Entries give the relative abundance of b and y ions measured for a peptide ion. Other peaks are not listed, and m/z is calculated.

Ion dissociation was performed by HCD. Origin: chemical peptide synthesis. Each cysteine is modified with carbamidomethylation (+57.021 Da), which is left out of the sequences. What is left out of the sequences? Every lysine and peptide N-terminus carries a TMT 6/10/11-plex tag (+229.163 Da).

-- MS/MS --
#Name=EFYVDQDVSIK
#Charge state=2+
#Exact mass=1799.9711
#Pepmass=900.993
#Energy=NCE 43
#mz	INTENSITY	Ion
359.213	100	b1+
506.281	69	b2+
376.276	67	y1+
669.345	53	b3+
883.440	36	b5+
576.392	30	y3+
1126.525	23	b7+
675.460	19	y4+
489.360	18	y2+
768.413	15	b4+
918.546	6	y6+
790.487	5	y5+
1011.498	5	b6+
1033.573	5	y7+
1225.594	3	b8+
1132.641	2	y8+

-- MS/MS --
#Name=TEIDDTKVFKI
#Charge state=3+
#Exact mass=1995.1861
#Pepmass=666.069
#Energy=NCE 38
#mz	INTENSITY	Ion
597.405	100	y6++
803.398	56	b5+
654.918	41	y7++
688.371	37	b4+
460.260	36	b2+
636.428	33	y3+
331.218	21	b1+
631.356	21	b7++
680.890	17	b8++
735.497	17	y4+
489.360	15	y2+
768.974	14	y9++
833.495	14	y10++
712.432	12	y8++
546.881	10	y5++
754.424	10	b9++
573.345	9	b3+
904.446	6	b6+

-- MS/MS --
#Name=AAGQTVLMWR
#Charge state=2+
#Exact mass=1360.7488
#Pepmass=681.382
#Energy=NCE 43
#mz	INTENSITY	Ion
175.119	100	y1+
658.372	81	b5+
757.441	71	b6+
557.324	51	b4+
301.207	49	b1+
870.525	34	b7+
372.244	18	b2+
429.266	18	b3+
1061.556	17	y9+
361.198	15	y2+
492.239	11	y3+
990.519	11	y8+
605.323	10	y4+
704.391	8	y5+
805.439	6	y6+

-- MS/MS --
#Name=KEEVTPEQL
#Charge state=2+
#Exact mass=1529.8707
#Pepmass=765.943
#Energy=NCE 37
#mz	INTENSITY	Ion
523.318	100	b5++
472.794	73	b4++
636.366	54	b7++
845.513	52	b3+
944.582	36	b4+
260.160	34	y2+
1045.629	33	b5+
486.256	30	y4+
587.428	21	b1+
700.395	16	b8++
716.471	16	b2+
132.102	12	y1+
571.845	12	b6++
1271.725	9	b7+
587.304	4	y5+
389.203	3	y3+

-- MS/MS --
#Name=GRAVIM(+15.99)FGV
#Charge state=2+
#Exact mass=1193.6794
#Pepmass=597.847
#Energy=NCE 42
#mz	INTENSITY	Ion
363.745	100	b5++
175.108	86	y2+
307.203	86	b4++
726.482	56	b5+
613.398	50	b4+
437.263	42	b6++
118.086	33	y1+
322.176	28	y3+
443.293	25	b2+
514.330	17	b3+
873.518	17	b6+
539.307	14	b8++
287.192	11	b1+

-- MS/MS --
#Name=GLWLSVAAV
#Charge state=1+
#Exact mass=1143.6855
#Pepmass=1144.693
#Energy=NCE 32
#mz	INTENSITY	Ion
786.471	100	b5+
586.355	96	b3+
699.439	78	b4+
956.577	72	b7+
885.540	67	b6+
400.276	49	b2+
1027.614	40	b8+
287.192	15	b1+

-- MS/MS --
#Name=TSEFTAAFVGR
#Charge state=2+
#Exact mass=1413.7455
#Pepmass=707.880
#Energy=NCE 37
#mz	INTENSITY	Ion
1084.551	100	b8+
937.483	97	b7+
175.119	60	y1+
866.446	51	b6+
868.468	42	y8+
331.218	39	b1+
547.292	39	b3+
795.409	32	b5+
694.361	25	b4+
721.399	21	y7+
997.510	17	y9+
232.140	15	y2+
418.250	15	b2+
620.352	13	y6+
549.314	12	y5+
478.277	10	y4+
1183.620	9	b9+

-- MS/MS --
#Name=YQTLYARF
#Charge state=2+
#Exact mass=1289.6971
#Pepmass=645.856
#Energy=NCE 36
#mz	INTENSITY	Ion
735.424	100	b4+
898.478	87	y7+
622.340	71	b3+
393.234	37	b1+
521.292	31	b2+
969.524	27	b6+
563.316	24	b7++
770.420	18	y6+
556.288	11	y4+
669.372	9	y5+
166.086	8	y1+
322.187	7	y2+

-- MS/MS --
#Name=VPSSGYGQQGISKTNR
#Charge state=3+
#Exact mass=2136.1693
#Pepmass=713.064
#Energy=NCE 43
#mz	INTENSITY	Ion
329.239	100	b1+
904.976	42	y15++
657.377	27	b5+
175.119	24	y1+
1004.605	14	y7+
856.450	12	y14++
834.500	11	y5+
812.934	10	y13++
820.440	9	b6+
390.210	8	y3+
289.162	7	y2+
513.323	6	b3+
566.835	6	y8++
600.355	6	b4+
877.462	6	b7+
502.806	5	y7++
659.375	5	y10++
1132.664	5	y8+
1317.744	5	y10+
417.753	4	y5++
769.418	4	y12++
947.584	4	y6+
374.237	3	y4++
630.865	3	y9++
740.907	3	y11++
1190.600	3	b10+
1260.722	3	y9+
426.291	2	b2+
474.295	2	y6++
747.467	2	y4+
1480.807	2	y11+

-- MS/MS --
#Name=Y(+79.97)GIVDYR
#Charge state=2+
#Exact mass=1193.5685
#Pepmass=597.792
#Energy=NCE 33
#mz	INTENSITY	Ion
338.182	100	y2+
857.401	36	b5+
175.119	7	y1+
643.305	4	b3+
742.374	4	b4+
473.200	3	b1+
453.209	2	y3+
530.221	2	b2+

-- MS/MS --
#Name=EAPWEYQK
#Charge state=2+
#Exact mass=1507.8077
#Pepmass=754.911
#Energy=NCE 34
#mz	INTENSITY	Ion
1079.572	100	y6+
430.250	93	b2+
359.213	90	b1+
667.398	50	y3+
1150.609	37	y7+
376.276	35	y1+
842.425	31	b5+
504.334	28	y2+
796.440	26	y4+
1005.488	17	b6+
1133.547	17	b7+
982.520	14	y5+
540.290	12	y6++
713.382	11	b4+
527.303	8	b3+
575.808	7	y7++